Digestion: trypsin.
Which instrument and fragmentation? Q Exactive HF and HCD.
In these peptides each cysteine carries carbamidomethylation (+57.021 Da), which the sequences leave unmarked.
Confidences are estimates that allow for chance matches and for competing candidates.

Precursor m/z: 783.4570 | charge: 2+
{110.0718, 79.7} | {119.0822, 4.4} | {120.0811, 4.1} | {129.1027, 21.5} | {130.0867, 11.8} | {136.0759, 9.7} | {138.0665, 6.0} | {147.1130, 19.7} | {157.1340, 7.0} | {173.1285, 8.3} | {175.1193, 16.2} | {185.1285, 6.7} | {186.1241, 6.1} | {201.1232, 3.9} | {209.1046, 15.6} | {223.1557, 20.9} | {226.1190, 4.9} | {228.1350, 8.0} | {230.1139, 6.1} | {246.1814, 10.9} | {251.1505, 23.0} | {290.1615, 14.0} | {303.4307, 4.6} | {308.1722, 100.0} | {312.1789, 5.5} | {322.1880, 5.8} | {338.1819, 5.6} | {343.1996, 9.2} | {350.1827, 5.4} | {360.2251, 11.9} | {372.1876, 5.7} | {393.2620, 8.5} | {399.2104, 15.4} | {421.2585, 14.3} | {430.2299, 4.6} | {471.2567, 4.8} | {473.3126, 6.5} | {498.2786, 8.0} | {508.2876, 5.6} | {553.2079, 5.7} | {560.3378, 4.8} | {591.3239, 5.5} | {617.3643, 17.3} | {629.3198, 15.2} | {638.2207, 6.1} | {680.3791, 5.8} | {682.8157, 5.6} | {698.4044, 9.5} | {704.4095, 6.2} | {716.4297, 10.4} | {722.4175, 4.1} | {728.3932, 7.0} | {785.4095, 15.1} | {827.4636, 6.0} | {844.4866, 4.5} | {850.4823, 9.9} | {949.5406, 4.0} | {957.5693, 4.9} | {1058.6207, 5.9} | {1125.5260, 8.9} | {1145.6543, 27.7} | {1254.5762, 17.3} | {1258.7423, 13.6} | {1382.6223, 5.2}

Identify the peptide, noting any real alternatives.
1) VAHLSTLQVGSLNVK: near certain

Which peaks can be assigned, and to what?
| m/z | ion |
|---|---|
| 147.1130 | y1 |
| 246.1814 | y2 |
| 360.2251 | y3 |
| 473.3126 | y4 |
| 560.3378 | y5 |
| 617.3643 | y6 |
| 716.4297 | y7 |
| 844.4866 | y8 |
| 957.5693 | y9 |
| 1058.6207 | y10 |
| 1145.6543 | y11 |
| 1258.7423 | y12 |
| 698.4044 | y13 2+ |
| 308.1722 | b3 |
| 421.2585 | b4 |
| 508.2876 | b5 |
| 722.4175 | b7 |
| 850.4823 | b8 |
| 949.5406 | b9 |
| 129.1027 | y1-H2O |
| 130.0867 | y1-NH3 |
| 343.1996 | y3-NH3 |
| 827.4636 | y8-NH3 |
| 290.1615 | b3-H2O |
| 591.3239 | b6-H2O |
| 704.4095 | b7-H2O |
| 393.2620 | a4 |
| 173.1285 | LS-CO internal |
| 201.1232 | LS internal |
| 209.1046 | AH internal |
| 223.1557 | HL-CO internal |
| 228.1350 | QV internal |
| 251.1505 | HL internal |
| 322.1880 | AHL internal |
| 338.1819 | HLS internal |
| 372.1876 | QVGS internal |
| 430.2299 | STLQ internal |
| 110.0718 | imm(H) |

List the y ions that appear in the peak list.
y1, y2, y3, y4, y5, y6, y7, y8, y9, y10, y11, y12 and y13.